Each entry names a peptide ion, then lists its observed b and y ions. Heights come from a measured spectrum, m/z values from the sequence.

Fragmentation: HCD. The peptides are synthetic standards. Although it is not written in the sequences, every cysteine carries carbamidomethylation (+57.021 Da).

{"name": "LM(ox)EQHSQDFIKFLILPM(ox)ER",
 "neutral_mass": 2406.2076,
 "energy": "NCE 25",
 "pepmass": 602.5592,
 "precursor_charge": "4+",
 "peaks": [[175.119,2,"y1+"],[261.127,7,"b2+"],[274.628,28,"y4++"],[328.147,2,"b5++"],[331.171,6,"y5++"],[371.663,2,"b6++"],[390.169,3,"b3+"],[435.692,2,"b7++"],[451.197,2,"y3+"],[493.206,4,"b8++"],[507.578,3,"b12+++"],[545.273,15,"b13+++"],[548.250,100,"y4+"],[566.740,3,"b9++"],[581.836,2,"y9++"],[582.968,18,"b14+++"],[620.662,12,"b15+++"],[623.282,4,"b10++"],[630.670,1,"y15+++"],[655.287,3,"b5+"],[661.334,21,"y5+"],[687.330,4,"b11++"],[711.913,2,"y11++"],[716.370,15,"y17+++"],[760.864,7,"b12++"],[765.382,17,"y18+++"],[769.426,6,"y12++"],[774.418,16,"y6+"],[817.406,17,"b13++"],[833.455,3,"y13++"],[873.948,26,"b14++"],[887.502,4,"y7+"],[930.490,4,"b15++"],[985.404,2,"b8+"],[1034.570,2,"y8+"],[1132.473,3,"b9+"],[1245.557,8,"b10+"]]}

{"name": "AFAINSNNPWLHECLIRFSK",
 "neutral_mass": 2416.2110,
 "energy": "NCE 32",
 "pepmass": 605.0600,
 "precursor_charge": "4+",
 "peaks": [[147.113,3,"y1+"],[219.113,90,"b2+"],[290.150,47,"b3+"],[381.213,3,"y3+"],[403.234,3,"b4+"],[517.277,1,"b5+"],[526.781,4,"y8++"],[529.282,12,"y12+++"],[537.314,9,"y4+"],[567.296,3,"y13+++"],[595.311,21,"y9++"],[634.321,5,"y15+++"],[650.398,4,"y5+"],[651.853,17,"y10++"],[672.335,8,"y16+++"],[710.030,2,"y17+++"],[744.893,15,"y11++"],[763.482,3,"y6+"],[793.419,100,"y12++"],[850.440,28,"y13++"],[907.462,22,"y14++"],[923.513,9,"y7+"],[950.978,32,"y15++"],[1007.999,44,"y16++"],[1052.556,11,"y8+"],[1189.615,14,"y9+"],[1302.699,5,"y10+"]]}

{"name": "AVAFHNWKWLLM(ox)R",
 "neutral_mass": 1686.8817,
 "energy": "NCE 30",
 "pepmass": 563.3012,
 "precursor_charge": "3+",
 "peaks": [[171.113,52,"b2+"],[175.119,12,"y1+"],[242.150,14,"b3+"],[322.154,4,"y2+"],[367.705,2,"y5++"],[431.752,1,"y6++"],[435.238,14,"y3+"],[526.277,4,"b5+"],[548.323,22,"y4+"],[570.791,4,"b9++"],[581.813,8,"y8++"],[627.333,2,"b10++"],[640.320,4,"b6+"],[650.343,39,"y9++"],[723.877,19,"y10++"],[734.402,35,"y5+"],[759.395,100,"y11++"],[808.930,6,"y12++"],[826.399,7,"b7+"],[862.497,8,"y6+"],[954.494,4,"b8+"],[1048.576,6,"y7+"],[1162.619,7,"y8+"]]}

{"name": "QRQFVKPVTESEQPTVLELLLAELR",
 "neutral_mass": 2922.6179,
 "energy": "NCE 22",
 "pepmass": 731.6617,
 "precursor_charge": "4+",
 "peaks": [[175.119,8,"y1+"],[288.203,17,"y2+"],[357.729,3,"y6++"],[414.271,5,"y7++"],[417.246,41,"y3+"],[477.253,1,"b12+++"],[478.792,2,"y8++"],[488.283,100,"y4+"],[519.939,2,"b13+++"],[535.334,6,"y9++"],[585.972,8,"b15+++"],[601.367,82,"y5+"],[607.338,3,"b10++"],[618.995,10,"b16+++"],[650.854,2,"b11++"],[656.690,28,"b17+++"],[683.919,10,"y12++"],[699.704,67,"b18+++"],[714.451,42,"y6+"],[737.399,62,"b19+++"],[775.093,57,"b20+++"],[779.405,34,"b13++"],[787.457,2,"b6+"],[812.788,25,"b21+++"],[827.535,21,"y7+"],[836.467,11,"b22+++"],[878.455,12,"b15++"],[879.481,7,"b23+++"],[927.989,30,"b16++"],[956.578,17,"y8+"],[984.531,7,"b17++"],[1049.052,33,"b18++"],[1069.662,11,"y9+"],[1105.594,21,"b19++"],[1162.136,7,"b20++"],[1168.730,2,"y10+"],[1366.830,2,"y12+"]]}

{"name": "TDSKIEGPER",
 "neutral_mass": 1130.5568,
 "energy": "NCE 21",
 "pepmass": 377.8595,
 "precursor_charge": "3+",
 "peaks": [[175.119,5,"y1+"],[201.111,5,"y3++"],[217.082,16,"b2+"],[229.622,4,"y4++"],[304.162,2,"y2+"],[337.671,2,"b6++"],[366.182,5,"b7++"],[401.214,7,"y3+"],[414.732,6,"y7++"],[432.209,1,"b4+"],[458.248,100,"y8++"],[515.762,68,"y9++"],[545.293,2,"b5+"],[587.278,18,"y5+"],[674.336,1,"b6+"],[700.362,17,"y6+"],[731.357,1,"b7+"]]}

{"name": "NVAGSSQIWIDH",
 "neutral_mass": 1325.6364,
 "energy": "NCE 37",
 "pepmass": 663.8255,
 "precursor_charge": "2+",
 "peaks": [[156.077,71,"y1+"],[214.119,100,"b2+"],[271.104,93,"y2+"],[285.156,24,"b3+"],[384.188,47,"y3+"],[429.209,3,"b5+"],[570.267,82,"y4+"],[683.351,24,"y5+"],[811.410,5,"y6+"],[898.442,12,"y7+"],[985.474,8,"y8+"],[1042.495,21,"y9+"],[1113.532,37,"y10+"]]}

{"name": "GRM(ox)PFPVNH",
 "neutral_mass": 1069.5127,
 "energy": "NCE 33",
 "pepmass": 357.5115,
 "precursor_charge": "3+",
 "peaks": [[156.077,49,"y1+"],[181.086,21,"b3++"],[214.130,34,"b2+"],[233.624,3,"y4++"],[270.120,31,"y2+"],[361.165,100,"b3+"],[369.188,8,"y3+"],[466.241,21,"y4+"],[605.286,1,"b5+"]]}

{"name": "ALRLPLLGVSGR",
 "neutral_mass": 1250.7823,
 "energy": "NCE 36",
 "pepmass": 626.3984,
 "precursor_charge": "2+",
 "peaks": [[175.119,17,"y1+"],[185.128,19,"b2+"],[232.140,4,"y2+"],[319.172,4,"y3+"],[341.230,38,"b3+"],[399.745,4,"y8++"],[417.782,3,"b8++"],[454.314,8,"b4+"],[456.287,1,"y9++"],[475.262,13,"y5+"],[534.338,10,"y10++"],[539.343,1,"b11++"],[588.346,13,"y6+"],[590.880,1,"y11++"],[664.450,10,"b6+"],[701.430,7,"y7+"],[777.535,11,"b7+"],[798.483,100,"y8+"],[834.556,23,"b8+"],[911.567,39,"y9+"],[933.624,12,"b9+"],[1020.656,7,"b10+"],[1077.678,8,"b11+"]]}

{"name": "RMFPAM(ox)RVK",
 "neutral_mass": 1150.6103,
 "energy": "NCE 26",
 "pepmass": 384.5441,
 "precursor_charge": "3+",
 "peaks": [[147.113,10,"y1+"],[218.112,1,"b3++"],[246.181,1,"y2+"],[266.639,6,"b4++"],[275.163,1,"y4++"],[288.149,24,"b2+"],[302.157,1,"b5++"],[359.207,12,"y6++"],[402.282,6,"y3+"],[432.742,2,"y7++"],[435.217,100,"b3+"],[453.725,13,"b7++"],[503.260,4,"b8++"],[549.318,22,"y4+"],[603.307,8,"b5+"],[620.355,17,"y5+"],[717.408,8,"y6+"]]}

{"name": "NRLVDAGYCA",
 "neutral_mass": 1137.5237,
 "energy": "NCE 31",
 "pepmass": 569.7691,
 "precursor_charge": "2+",
 "peaks": [[250.086,67,"y2+"],[271.151,5,"b2+"],[335.188,2,"b6++"],[363.698,2,"b7++"],[384.235,5,"b3+"],[413.149,3,"y3+"],[483.304,14,"b4+"],[598.331,32,"b5+"],[669.368,16,"b6+"],[726.389,88,"b7+"],[889.453,100,"b8+"]]}

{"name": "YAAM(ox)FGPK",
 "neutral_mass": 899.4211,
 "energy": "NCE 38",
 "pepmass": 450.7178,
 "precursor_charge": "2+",
 "peaks": [[147.113,100,"y1+"],[244.166,95,"y2+"],[301.187,90,"y3+"],[448.255,87,"y4+"],[595.291,16,"y5+"],[666.328,46,"y6+"],[737.365,42,"y7+"]]}

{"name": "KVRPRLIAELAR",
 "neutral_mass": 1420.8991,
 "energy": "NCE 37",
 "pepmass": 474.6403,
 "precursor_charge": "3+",
 "peaks": [[175.119,100,"y1+"],[246.156,8,"y2+"],[319.216,21,"b5++"],[359.240,33,"y3+"],[375.758,3,"b6++"],[384.272,9,"b3+"],[467.819,11,"b8++"],[488.283,26,"y4+"],[519.825,46,"y9++"],[532.340,84,"b9++"],[559.320,76,"y5+"],[588.882,30,"b10++"],[597.875,6,"y10++"],[624.401,21,"b11++"],[647.409,4,"y11++"],[672.404,28,"y6+"],[785.488,20,"y7+"],[1063.673,3,"b9+"]]}